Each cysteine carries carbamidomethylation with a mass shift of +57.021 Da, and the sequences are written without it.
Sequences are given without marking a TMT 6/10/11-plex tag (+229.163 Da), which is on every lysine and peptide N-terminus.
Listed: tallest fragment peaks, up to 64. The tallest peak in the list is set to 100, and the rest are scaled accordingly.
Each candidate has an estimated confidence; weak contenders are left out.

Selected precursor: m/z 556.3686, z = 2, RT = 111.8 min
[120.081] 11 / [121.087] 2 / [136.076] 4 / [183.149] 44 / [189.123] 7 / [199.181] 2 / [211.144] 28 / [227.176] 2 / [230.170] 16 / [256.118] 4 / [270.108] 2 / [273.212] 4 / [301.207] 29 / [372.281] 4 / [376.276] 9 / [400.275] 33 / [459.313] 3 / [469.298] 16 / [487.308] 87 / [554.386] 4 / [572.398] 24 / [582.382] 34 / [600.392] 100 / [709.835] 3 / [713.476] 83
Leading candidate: AVSILPLLG 99%
Modified residues: only the fixed ones
Calculated monoisotopic mass: 1110.7215 Da
Error: +1.0 ppm
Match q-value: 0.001
Species: Mus musculus
Neutral mass: 1110.723 Da
Cleavage: one end was not made by the enzyme
Assignments:
  183.149 int(LP-CO)
  189.123 y2
  199.181 int(IL-CO)
  211.144 int(LP)
  227.176 int(IL)
  230.170 cleaved tag
  273.212 a1
  301.207 b1
  372.281 a2
  400.275 b2
  459.313 a3
  469.298 b3-H2O
  487.308 b3
  572.398 a4
  582.382 b4-H2O
  600.392 b4
  713.476 b5

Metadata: Species sampled: Mus musculus. Mice were colonized from birth with the minimal microbiota Oligo-MM with or without Extibacter muris and fed a low-fat or high-fat diet for eight weeks. Liver proteomes were measured by TMT-labelled untargeted proteomics to assess the effect of E. muris colonization. Experimental condition: material: liver. The proteins had been digested by trypsin. MS used: Q Exactive HF.